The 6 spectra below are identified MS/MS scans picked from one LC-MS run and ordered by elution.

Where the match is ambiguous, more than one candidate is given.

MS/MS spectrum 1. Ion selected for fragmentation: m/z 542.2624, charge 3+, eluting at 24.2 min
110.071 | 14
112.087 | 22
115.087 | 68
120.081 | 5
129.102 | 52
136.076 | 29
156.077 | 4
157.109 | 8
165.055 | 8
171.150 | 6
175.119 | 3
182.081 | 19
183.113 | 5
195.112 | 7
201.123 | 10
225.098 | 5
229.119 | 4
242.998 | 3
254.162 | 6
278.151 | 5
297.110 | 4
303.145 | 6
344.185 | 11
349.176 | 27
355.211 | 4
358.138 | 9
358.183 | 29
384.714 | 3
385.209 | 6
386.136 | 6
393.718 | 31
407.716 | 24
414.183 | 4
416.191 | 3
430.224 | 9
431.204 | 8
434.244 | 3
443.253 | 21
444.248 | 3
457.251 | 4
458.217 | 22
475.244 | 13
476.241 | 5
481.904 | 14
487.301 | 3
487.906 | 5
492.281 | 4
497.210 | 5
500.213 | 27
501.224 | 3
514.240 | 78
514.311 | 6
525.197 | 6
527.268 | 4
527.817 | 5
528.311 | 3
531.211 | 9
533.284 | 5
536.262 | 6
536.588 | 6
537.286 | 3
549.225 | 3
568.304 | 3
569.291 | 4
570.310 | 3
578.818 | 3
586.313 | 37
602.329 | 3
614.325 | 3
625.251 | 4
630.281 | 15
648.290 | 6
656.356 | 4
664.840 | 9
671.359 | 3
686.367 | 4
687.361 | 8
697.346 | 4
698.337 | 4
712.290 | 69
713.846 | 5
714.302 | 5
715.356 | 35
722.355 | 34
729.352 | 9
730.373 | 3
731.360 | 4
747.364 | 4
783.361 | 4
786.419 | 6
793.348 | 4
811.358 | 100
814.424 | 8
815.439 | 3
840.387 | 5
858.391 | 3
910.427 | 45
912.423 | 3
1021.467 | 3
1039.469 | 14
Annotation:
mz,ion
182.081,y1
297.110,y2
712.290,y6
811.358,y7
910.427,y8
1039.469,y9
254.162,b2
355.211,b3
458.217,b4
586.313,b5
715.356,b6
358.183,b6(2+)
814.424,b7
407.716,b7(2+)
457.251,b8(2+)
578.818,b10(2+)
664.840,b12(2+)
722.355,b13(2+)
793.348,y7-H2O
1021.467,y9-H2O
568.304,b5-H2O
569.291,b5-NH3
697.346,b6-H2O
349.176,b6-H2O(2+)
713.846,b13-NH3(2+)
430.224,a4
687.361,a6
536.262,precursor-H2O(3+)
536.588,precursor-NH3(3+)
201.123,int EV-CO
229.119,int EV
416.191,int SRGD
112.087,imm. R-NH3
136.076,imm. Y
Call: RPTCKEVVSRGDDY (prob. 99%)
Theoretical neutral mass: 1623.7675 Da
Bond coverage: 10 of 13
Stretches of unproven order: R1-P2, S9-R10, G11-D12

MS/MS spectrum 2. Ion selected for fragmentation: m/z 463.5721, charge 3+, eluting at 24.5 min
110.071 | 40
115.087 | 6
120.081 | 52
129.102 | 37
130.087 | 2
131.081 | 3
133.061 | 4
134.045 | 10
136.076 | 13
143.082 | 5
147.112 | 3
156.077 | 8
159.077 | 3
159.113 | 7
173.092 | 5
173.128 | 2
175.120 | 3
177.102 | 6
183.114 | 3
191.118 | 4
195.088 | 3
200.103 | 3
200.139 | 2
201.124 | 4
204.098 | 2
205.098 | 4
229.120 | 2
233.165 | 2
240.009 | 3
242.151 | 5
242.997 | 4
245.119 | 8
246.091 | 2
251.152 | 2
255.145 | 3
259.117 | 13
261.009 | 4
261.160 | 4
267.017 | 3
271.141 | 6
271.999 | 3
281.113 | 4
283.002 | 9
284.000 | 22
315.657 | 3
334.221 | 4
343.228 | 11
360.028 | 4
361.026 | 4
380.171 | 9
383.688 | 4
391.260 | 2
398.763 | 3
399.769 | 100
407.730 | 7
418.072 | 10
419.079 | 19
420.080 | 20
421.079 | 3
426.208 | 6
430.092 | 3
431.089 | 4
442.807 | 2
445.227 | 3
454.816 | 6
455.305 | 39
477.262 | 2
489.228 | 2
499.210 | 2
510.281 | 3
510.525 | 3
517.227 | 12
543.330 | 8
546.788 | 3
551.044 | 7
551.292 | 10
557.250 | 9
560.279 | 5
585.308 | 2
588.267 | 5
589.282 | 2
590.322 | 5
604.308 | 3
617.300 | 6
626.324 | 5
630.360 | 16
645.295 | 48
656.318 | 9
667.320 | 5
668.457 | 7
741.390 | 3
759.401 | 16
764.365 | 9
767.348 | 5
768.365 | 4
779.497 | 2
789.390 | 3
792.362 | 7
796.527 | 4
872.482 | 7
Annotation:
mz,ion
543.330,y5
630.360,y6
759.401,y7
872.482,y8
626.324,y13(2+)
195.088,b2
380.171,b5
517.227,b6
259.117,b6(2+)
315.657,b7(2+)
201.124,y2-H2O
741.390,y7-H2O
499.210,b6-H2O
110.071,imm. H
Call: HGAGGHLESPARSL (prob. 99%)
Theoretical neutral mass: 1387.6957 Da
Bond coverage: 7 of 13
Stretches of unproven order: A3-G5, P10-L14

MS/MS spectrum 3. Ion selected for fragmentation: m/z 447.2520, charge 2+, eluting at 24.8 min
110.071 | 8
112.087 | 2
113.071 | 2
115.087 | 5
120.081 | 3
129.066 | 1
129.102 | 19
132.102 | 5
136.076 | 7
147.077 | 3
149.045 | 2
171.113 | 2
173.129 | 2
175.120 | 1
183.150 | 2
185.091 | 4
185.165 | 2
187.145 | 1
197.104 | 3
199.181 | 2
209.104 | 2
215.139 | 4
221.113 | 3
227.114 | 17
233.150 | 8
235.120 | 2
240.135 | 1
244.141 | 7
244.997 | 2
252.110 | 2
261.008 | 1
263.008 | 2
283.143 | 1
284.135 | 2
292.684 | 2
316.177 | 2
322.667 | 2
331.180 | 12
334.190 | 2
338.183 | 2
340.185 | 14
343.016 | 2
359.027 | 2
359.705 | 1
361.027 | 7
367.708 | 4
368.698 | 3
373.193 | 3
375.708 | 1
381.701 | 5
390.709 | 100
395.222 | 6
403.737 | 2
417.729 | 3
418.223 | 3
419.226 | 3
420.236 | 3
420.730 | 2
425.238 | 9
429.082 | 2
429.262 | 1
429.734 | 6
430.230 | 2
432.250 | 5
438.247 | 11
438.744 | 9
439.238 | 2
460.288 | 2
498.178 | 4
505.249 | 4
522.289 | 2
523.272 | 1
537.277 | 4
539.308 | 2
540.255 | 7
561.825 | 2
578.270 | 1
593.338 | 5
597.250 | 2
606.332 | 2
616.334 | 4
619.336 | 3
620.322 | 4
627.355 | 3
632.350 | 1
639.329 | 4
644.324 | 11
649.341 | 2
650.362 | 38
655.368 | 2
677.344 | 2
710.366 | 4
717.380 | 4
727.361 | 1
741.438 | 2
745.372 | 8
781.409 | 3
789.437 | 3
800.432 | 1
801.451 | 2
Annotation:
mz,ion
132.102,y1
233.150,y2
593.338,y5
650.362,y6
403.737,y7(2+)
244.141,b2
505.249,b5
331.180,b6(2+)
381.701,b7(2+)
215.139,y2-H2O
632.350,y6-H2O
789.437,y7-NH3
395.222,y7-NH3(2+)
227.114,b2-NH3
284.135,b3-NH3
644.324,b6-NH3
322.667,b6-NH3(2+)
745.372,b7-NH3
373.193,b7-NH3(2+)
438.247,precursor-H2O(2+)
438.744,precursor-NH3(2+)
418.223,int RGFG
112.087,imm. R-NH3
120.081,imm. F
Call: SRGFGRTL (prob. 99%)
Theoretical neutral mass: 892.4879 Da
Bond coverage: 6 of 7
Stretches of unproven order: F4-G5

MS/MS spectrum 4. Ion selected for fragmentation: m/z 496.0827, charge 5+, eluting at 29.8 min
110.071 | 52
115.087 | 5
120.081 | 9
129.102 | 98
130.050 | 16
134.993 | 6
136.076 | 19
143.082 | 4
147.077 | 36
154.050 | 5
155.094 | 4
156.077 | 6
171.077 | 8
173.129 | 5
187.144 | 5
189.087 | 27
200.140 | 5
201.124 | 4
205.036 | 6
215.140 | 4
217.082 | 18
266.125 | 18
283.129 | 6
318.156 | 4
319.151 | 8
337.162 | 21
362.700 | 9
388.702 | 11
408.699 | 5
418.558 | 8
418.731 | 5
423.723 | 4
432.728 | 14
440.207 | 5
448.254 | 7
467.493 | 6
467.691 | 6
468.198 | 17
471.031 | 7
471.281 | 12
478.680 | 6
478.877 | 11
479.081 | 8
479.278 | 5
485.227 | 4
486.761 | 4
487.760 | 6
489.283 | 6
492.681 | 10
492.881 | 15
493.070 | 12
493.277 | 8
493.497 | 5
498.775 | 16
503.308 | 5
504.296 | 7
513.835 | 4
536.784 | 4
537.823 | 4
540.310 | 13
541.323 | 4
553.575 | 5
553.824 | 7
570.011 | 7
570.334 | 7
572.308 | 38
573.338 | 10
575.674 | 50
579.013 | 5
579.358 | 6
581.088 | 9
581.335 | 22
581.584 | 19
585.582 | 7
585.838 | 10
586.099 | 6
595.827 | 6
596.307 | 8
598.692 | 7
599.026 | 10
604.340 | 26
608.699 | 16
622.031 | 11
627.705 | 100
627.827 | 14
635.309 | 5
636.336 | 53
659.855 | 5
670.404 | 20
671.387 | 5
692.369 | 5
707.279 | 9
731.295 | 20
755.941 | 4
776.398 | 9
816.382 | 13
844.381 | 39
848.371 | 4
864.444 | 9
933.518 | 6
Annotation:
mz,ion
448.254,y4
692.369,y6
537.823,y9(2+)
573.338,y10(2+)
575.674,y15(3+)
608.699,y16(3+)
627.705,y17(3+)
670.404,y18(3+)
266.125,b2
337.162,b3
468.198,b4
596.307,b5
319.151,b3-H2O
635.309,b6-H2O
318.156,b6-H2O(2+)
440.207,a4
492.681,precursor-NH3(5+)
110.071,imm. H
492.881,precursor-NH3(5+) iso1
Call: HQAMKGVGTRHKALIRIMVSRS (prob. 90%)
Theoretical neutral mass: 2475.3791 Da
Bond coverage: 10 of 21
Stretches of unproven order: H1-Q2, G8-K12, L14-R16, I17-M18, V19-S22

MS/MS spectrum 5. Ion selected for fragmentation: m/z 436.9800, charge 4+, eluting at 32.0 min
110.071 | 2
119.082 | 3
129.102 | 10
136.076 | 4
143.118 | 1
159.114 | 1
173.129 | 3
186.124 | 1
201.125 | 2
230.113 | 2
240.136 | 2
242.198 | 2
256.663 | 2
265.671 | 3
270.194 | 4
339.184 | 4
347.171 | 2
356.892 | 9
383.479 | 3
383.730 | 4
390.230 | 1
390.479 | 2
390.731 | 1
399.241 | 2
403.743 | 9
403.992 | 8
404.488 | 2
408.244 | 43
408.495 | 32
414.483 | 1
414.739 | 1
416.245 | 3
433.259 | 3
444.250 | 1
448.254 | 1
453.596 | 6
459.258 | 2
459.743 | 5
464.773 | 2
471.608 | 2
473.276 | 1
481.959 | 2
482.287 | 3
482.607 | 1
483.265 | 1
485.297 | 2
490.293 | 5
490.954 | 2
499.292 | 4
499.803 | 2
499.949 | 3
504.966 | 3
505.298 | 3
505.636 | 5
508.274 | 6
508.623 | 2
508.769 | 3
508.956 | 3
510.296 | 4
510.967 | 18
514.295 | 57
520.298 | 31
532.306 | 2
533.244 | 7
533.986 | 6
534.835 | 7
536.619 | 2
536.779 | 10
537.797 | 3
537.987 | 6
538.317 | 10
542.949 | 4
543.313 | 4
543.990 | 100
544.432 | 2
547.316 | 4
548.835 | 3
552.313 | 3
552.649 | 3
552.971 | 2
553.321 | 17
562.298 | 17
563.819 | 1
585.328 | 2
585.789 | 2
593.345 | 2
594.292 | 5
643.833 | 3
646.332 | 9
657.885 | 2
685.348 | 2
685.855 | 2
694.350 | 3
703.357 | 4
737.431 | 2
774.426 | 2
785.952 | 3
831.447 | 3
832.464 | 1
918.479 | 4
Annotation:
mz,ion
347.171,y3
533.244,y4
646.332,y5
774.426,y6
831.447,y7
918.479,y8
459.743,y8(2+)
508.274,y9(2+)
339.184,y9(3+)
536.779,y10(2+)
594.292,y11(2+)
643.833,y12(2+)
694.350,y13(2+)
230.113,b2
459.258,b4
585.789,y11-NH3(2+)
685.348,y13-H2O(2+)
685.855,y13-H2O(2+) iso1
Call: TQKTVDGPSGKLWRDG (prob. 90%)
Theoretical neutral mass: 1743.8904 Da
Bond coverage: 12 of 15
Stretches of unproven order: T1-Q2, R14-G16

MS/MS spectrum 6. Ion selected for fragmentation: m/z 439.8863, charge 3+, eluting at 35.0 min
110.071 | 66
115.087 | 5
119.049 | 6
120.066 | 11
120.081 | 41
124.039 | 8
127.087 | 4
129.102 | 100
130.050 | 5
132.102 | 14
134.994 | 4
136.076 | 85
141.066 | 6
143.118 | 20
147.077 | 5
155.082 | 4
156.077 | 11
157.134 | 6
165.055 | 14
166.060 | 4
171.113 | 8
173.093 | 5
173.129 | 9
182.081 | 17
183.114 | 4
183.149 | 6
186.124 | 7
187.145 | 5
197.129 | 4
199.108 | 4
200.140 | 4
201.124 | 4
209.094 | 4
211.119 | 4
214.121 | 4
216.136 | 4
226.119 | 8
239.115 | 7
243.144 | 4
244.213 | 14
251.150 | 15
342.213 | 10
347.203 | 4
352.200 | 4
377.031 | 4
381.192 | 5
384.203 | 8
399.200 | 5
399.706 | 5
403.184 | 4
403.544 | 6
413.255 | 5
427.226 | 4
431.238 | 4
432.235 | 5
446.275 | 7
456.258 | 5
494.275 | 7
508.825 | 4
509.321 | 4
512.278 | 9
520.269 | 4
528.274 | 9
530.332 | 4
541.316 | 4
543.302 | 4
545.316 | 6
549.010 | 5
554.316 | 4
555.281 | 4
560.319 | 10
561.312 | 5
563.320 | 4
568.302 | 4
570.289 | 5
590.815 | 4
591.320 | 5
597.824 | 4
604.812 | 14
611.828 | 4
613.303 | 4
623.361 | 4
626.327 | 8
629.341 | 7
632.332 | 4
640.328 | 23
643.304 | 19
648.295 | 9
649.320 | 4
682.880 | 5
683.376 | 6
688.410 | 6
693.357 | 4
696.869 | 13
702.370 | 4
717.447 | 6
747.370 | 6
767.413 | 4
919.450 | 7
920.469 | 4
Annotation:
mz,ion
399.200,y4
512.278,y5
243.144,b2
342.213,b3
413.255,b4
528.274,b5
643.304,b6
919.450,b8
381.192,y4-H2O
494.275,y5-H2O
226.119,b2-NH3
570.289,b10-H2O(2+)
110.071,imm. H
136.076,imm. Y
Call: KNVADDYIHTAA (prob. 99%)
Theoretical neutral mass: 1316.6361 Da
Bond coverage: 7 of 11
Stretches of unproven order: K1-N2, H9-A12

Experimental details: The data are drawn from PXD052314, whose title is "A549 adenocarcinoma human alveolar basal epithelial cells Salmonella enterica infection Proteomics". The study covers Escherichia coli and Homo sapiens. The sample: strain: A549; material: cells. Undigested sample; no protease applied. The measurements used Orbitrap Exploris 480 as the mass spectrometer and HCD for fragmentation.